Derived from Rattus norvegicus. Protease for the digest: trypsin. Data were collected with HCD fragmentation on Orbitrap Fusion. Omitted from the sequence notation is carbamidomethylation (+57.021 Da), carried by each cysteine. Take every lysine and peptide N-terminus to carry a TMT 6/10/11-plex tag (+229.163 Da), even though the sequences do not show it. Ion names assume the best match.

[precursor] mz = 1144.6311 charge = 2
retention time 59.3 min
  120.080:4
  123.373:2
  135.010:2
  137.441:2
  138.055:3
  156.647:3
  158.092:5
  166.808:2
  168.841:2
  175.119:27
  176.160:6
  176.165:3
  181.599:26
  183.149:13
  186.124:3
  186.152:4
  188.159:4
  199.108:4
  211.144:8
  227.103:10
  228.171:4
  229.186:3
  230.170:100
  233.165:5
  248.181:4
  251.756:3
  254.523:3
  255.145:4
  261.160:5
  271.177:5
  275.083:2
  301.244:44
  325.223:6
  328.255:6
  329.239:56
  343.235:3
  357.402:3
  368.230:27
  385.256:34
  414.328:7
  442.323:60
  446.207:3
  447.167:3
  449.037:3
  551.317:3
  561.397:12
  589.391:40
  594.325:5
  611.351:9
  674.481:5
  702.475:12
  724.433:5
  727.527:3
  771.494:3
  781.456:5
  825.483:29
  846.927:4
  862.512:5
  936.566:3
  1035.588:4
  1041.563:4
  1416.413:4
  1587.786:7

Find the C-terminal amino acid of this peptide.
Arginine (R)

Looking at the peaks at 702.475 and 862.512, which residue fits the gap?
The gap comes to 160.037. The residue that fits is cysteine (C) with carbamidomethylation, residue mass 160.031.

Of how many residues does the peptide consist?
18 residues in total.

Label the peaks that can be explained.
tag ion = 230.170; b(2) = 442.323; b(1) = 329.239; a(1) = 301.244; b(3) = 589.391; y(3) = 385.256; y(7) = 825.483; y(3)-NH3 = 368.230; y(1) = 175.119; internal IP-CO = 183.149; a(3) = 561.397; b(4) = 702.475; internal PE = 227.103; y(5) = 611.351; internal IP = 211.144; a(2) = 414.328; y(5)-NH3 = 594.325; y(2)-NH3 = 271.177; internal LF-CO = 233.165; y(6) = 724.433; y(1)-NH3 = 158.092; b(5) = 862.512; internal LF = 261.160; a(4) = 674.481; internal PE-CO = 199.108; Imm-F = 120.080; y(9) = 1041.563; internal CTAN = 447.167; internal ICTA = 446.207

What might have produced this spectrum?
VLFICTANVTDTIPEPLR (prob. 99%)

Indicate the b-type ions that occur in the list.
b1, b2, b3, b4 and b5.

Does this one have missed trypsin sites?
It has none.